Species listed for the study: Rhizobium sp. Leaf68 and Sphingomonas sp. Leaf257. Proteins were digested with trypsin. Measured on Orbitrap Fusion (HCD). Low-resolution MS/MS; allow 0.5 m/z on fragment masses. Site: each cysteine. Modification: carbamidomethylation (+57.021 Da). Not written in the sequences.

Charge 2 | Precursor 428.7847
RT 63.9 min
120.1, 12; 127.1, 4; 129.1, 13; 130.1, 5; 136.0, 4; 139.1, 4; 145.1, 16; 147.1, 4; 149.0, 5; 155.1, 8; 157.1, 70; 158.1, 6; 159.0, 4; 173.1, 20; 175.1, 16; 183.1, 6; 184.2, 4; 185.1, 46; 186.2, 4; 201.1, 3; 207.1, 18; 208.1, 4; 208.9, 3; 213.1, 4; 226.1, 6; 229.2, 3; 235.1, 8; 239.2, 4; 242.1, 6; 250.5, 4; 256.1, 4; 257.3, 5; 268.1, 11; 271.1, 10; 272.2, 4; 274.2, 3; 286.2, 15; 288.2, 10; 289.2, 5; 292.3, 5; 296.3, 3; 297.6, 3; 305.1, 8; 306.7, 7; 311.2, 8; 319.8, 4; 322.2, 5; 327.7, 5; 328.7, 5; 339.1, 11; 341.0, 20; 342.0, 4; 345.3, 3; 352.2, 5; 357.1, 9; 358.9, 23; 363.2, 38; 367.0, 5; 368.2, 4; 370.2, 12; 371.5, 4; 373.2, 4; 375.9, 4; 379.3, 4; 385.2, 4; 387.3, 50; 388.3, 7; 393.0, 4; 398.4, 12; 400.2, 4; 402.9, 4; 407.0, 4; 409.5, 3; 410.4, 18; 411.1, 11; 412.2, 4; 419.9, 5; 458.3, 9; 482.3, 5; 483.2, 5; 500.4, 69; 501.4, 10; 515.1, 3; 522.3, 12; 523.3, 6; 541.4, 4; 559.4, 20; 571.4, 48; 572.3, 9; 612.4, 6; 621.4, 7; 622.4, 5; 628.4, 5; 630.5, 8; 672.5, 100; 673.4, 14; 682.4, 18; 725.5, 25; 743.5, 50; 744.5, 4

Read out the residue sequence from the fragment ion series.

Precursor m/z 428.7847, charge 2+, neutral mass 855.555 Da.

For the y series, read from the C-terminus and start from water plus a proton (19.018):
y2 288.2: +269.2 = a gap that could be L/I + R
y3 387.3: +99.1 = V
y4 500.4: +113.1 = L/I
y5 571.4: +71.0 = A
y6 672.5: +101.1 = T
y7 743.5: +71.0 = A
Difference between MH+ and the last y ion: 113.1 = L/I

Start at 1.007 (a proton) and follow the b series from the N-terminus:
b2 185.1: +184.1 = a gap that could be A + L/I, or P + S
b3 286.2: +101.1 = T
b4 357.1: +70.9 = A
b? 725.5: +368.4 = a gap of unknown composition
(MH+ - H2O) less the final b ion: 113.1 = L/I

The complement of y 288.2 lies 156.1 from b 725.5: R

IATAIVRL is the matched peptide, and its calculated mass is 855.554 Da. These steps cannot tell L from I.

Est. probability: 98%
Peak labels: 157.1 a2 | 185.1 b2 | 268.1 b3-18 | 286.2 b3 | 288.2 y2 | 357.1 b4 | 363.2 b7(2+) or y7-18(2+) | 370.2 y3-17 | 387.3 y3 | 388.3 y3 13C | 500.4 y4 | 501.4 y4 13C | 571.4 y5 | 572.3 y5 13C | 672.5 y6 | 673.4 y6 13C | 725.5 b7 | 743.5 y7 | 744.5 y7 13C